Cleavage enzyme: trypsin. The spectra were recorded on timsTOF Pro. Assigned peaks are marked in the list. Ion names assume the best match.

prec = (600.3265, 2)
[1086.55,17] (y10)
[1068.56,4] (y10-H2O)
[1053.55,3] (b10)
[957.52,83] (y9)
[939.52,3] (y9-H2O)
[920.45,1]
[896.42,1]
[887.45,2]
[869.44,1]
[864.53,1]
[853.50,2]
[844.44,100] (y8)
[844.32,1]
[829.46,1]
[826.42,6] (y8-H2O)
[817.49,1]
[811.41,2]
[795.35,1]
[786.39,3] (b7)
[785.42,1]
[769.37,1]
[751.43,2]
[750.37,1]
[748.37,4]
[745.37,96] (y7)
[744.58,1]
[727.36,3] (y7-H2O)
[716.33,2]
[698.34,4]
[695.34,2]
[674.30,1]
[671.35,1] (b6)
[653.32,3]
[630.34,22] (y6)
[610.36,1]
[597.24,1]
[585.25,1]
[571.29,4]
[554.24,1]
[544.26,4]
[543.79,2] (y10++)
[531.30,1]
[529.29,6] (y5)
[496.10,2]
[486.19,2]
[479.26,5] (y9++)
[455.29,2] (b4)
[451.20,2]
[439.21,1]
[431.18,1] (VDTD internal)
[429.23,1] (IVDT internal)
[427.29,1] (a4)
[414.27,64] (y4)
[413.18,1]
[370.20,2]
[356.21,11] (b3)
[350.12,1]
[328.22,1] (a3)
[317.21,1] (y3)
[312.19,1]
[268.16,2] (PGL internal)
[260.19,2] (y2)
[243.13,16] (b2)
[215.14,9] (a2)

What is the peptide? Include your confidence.
LEIVDTDPGLK - 99%

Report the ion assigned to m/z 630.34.
The signal at m/z 630.34 corresponds to y6, namely the last 6 residues (TDPGLK), charge 1+.

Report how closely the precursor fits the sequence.
The theoretical value, m/z 600.3295, yields a relative error of -5.1 ppm.